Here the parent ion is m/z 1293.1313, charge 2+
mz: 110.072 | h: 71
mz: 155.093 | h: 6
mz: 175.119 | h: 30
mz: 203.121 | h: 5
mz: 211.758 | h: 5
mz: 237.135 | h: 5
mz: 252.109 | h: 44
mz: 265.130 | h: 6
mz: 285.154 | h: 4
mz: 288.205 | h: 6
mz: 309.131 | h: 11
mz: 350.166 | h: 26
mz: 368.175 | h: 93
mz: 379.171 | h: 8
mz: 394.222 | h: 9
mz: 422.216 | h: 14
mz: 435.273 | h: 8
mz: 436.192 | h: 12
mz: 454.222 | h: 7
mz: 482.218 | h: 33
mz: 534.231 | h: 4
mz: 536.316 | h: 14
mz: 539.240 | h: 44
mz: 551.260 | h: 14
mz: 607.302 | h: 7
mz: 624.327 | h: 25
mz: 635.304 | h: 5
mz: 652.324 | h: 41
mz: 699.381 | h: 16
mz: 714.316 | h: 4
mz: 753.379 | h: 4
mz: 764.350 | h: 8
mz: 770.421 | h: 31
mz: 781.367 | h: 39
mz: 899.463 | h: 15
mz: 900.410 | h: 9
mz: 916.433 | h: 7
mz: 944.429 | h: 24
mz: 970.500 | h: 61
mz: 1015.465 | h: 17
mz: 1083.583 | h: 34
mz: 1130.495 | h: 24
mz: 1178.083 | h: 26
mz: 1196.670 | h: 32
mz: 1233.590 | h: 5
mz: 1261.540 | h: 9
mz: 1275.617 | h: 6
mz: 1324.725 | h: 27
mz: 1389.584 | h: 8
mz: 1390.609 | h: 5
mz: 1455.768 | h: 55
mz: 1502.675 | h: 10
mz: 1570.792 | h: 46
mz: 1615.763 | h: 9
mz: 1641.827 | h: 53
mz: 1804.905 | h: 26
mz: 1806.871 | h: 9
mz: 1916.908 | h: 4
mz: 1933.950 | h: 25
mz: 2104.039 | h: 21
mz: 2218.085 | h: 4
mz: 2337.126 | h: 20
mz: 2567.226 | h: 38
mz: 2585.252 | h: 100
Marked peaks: 175.12: y1 +R, 288.21: y2 +L, 435.27: y3 +F, 536.32: y4 +T, 699.38: y5 +Y, 770.42: y6 +A, 899.46: y7 +E, 970.50: y8 +A, 1083.58: y9 +I, 1196.67: y10 +L, 1324.73: y11 +Q, 1455.77: y12 +M, 1570.79: y13 +D, 1641.83: y14 +A, 1804.91: y15 +Y, 1933.95: y16 +E, 2104.04: y18 +GI, 2218.09: y19 +N, 1178.08: y20^2 +H, 368.18: b3 +MVH, 482.22: b4 +N, 539.24: b5 +G, 652.32: b6 +I, 781.37: b7 +E, 944.43: b8 +Y, 1015.47: b9 +A, 1130.50: b10 +D, 1261.54: b11 +M, 1389.58: b12 +Q, 1502.68: b13 +L, 1615.76: b14 +I, 1916.91: y16-NH3, 2337.13: y20-H2O, 350.17: b3-H2O, 635.30: b6-NH3, 203.12: a2, 454.22: a4, 624.33: a6, 916.43: a8, 2585.25: parent, 237.14: internal-VH, 252.11: internal-HN, 285.15: internal-NGI, 309.13: internal-HNG, 422.22: internal-HNGI, 110.07: imm. H
Best match: MVHNGIEYADMQLIAEAYTFLR
Match probability: 99%
Lower-ranked matches: none found
Modifications: none
Chemical formula: C116H177N29O34S2
Monoisotopic mass: 2584.2454 Da
Error: +1.0 ppm
Intensity explained: 89%
Backbone bonds with an ion: 20 of 21
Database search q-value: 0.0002
Protein match: 6-phosphogluconate dehydrogenase, NAD(+)-dependent, decarboxylating (gntZ, P12013)
Residues: 182-203
Protein's organism: Bacillus subtilis
Order taken from the database: M1-V2

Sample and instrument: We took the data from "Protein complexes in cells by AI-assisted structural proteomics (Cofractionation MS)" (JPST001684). This sample is of Bacillus subtilis subsp. subtilis str. 168 origin. Sample details: strain: 168. The protein sample was treated with trypsin for digestion. Analysis was carried out on Q Exactive.